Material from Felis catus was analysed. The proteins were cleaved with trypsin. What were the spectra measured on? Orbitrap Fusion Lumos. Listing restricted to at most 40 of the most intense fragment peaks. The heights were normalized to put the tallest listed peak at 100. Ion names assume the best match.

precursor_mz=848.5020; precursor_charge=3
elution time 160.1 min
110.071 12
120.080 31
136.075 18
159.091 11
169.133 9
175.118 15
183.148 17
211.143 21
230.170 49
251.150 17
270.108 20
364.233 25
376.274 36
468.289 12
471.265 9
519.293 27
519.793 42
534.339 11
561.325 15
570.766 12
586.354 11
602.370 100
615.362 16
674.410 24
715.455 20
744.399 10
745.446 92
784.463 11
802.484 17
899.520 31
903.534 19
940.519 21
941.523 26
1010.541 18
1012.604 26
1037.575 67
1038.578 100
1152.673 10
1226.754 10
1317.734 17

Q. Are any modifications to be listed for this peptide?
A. Yes. To report: a TMT 6/10/11-plex tag on the N-terminus and a TMT 6/10/11-plex tag on K20.

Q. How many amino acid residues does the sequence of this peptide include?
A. The peptide is 20 residues long.

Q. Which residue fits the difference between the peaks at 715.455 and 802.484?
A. Here the gap is 87.029, a match for serine (S) with its residue mass of 87.032.

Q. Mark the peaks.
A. 376.27 is y1 +K(tmt); 602.37 is y3 +PE; 715.46 is y4 +L; 802.48 is y5 +S; 903.53 is y6 +T; 1226.75 is y9 +PLL; 561.33 is b3 +(tmt)-VMT; 674.41 is b4 +I; 745.45 is b5 +A; 899.52 is b7 +PG; 1012.60 is b8 +L; 1317.73 is b11 +FGT; 183.15 is int(PL-CO); 211.14 is int(PL); 120.08 is imm. F; 230.17 is whole tag

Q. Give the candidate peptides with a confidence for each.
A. (tmt)-VMTIAPGLFGTPLLTSLPEK(tmt), probability 99%

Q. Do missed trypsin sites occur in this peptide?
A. Missed sites: 0.

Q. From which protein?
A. Ketoreductase domain-containing protein (HSD17B10, A0ABI7W894), residues 193 to 212.